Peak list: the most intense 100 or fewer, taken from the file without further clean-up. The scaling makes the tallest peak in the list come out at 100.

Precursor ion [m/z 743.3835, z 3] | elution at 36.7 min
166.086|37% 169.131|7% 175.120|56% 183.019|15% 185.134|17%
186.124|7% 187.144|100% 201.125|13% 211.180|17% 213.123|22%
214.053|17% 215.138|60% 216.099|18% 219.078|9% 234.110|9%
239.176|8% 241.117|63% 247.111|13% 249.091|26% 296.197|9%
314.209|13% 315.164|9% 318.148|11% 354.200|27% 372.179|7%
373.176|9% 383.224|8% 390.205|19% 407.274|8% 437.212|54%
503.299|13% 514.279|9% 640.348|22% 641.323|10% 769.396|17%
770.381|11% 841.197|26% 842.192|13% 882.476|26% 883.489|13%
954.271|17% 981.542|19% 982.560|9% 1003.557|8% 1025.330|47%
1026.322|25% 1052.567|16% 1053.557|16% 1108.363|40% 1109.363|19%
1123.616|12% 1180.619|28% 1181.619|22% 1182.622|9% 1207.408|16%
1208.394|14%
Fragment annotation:
m/z 175.12: y(1)
m/z 1180.62: y(11)
m/z 882.48: y(7)
m/z 249.09: b(2)
m/z 640.35: y(5)
m/z 1181.62: y(11) isotope
m/z 981.54: y(8)
m/z 390.21: y(3)
m/z 769.40: y(6)
m/z 1052.57: y(9)
m/z 503.30: y(4)
m/z 1123.62: y(10)
m/z 315.16: int(TNV)
m/z 373.18: y(3)-NH3
m/z 1182.62: y(11) 2nd isotope
Matches:
- TM[Oxidation]TNVLGDSIGAAVIEHLSQR | very strong
PTMs: oxidation on M2 | Formula: C93H158N28O33S | Calculated monoisotopic mass: 2227.1267 Da | Precursor mass error: +0.9 ppm | Explained intensity: 26% | Backbone bonds with an ion: 11 of 20 | Protein: Excitatory amino acid transporter 4 (Slc1a6, O35544) | Position in protein: 502-522 | Taxon: Mus musculus | Order taken from the database: T1-M2, T3-I10, S19-Q20

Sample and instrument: This one is from Mus musculus. Recorded for this sample: strain: C57BL/6J; material: brain extracellular vesicles. Proteolytic enzyme: trypsin. Instrument of acquisition: Q Exactive HF.